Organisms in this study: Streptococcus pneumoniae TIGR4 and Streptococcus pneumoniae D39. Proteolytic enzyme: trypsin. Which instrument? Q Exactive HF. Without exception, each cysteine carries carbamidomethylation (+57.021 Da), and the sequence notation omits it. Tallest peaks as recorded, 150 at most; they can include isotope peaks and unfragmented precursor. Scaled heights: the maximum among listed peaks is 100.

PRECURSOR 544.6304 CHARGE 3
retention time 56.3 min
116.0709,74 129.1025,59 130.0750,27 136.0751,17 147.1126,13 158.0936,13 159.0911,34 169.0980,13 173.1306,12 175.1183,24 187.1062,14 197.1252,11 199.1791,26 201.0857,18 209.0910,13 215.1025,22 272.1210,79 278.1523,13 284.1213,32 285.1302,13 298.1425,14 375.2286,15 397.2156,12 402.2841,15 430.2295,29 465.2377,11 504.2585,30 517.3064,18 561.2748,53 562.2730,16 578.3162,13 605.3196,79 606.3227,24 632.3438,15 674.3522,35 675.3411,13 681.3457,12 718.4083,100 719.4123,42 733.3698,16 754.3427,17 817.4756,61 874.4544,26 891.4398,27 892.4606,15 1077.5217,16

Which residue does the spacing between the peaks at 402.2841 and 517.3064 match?
Peak-to-peak difference 115.0223; matches aspartate (D), residue mass 115.0269.

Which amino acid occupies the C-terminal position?
R (arginine).

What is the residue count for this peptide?
It has 14 residues.

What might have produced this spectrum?
#1 KIAELWGTTDDKVR (99%)

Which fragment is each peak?
159.0911,imm(W)
891.4398,y8
175.1183,y1
517.3064,y4
733.3698,y6
1077.5217,y9
632.3438,y5
402.2841,y3
158.0936,y1-NH3

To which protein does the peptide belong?
Carbamoyl phosphate synthase large chain (carB, Q04K48, Streptococcus pneumoniae), residues 494 to 507.

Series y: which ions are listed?
y1, y3, y4, y5, y6, y8 and y9.

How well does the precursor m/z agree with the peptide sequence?
The error is +0.9 ppm, given a calculated m/z of 544.6299.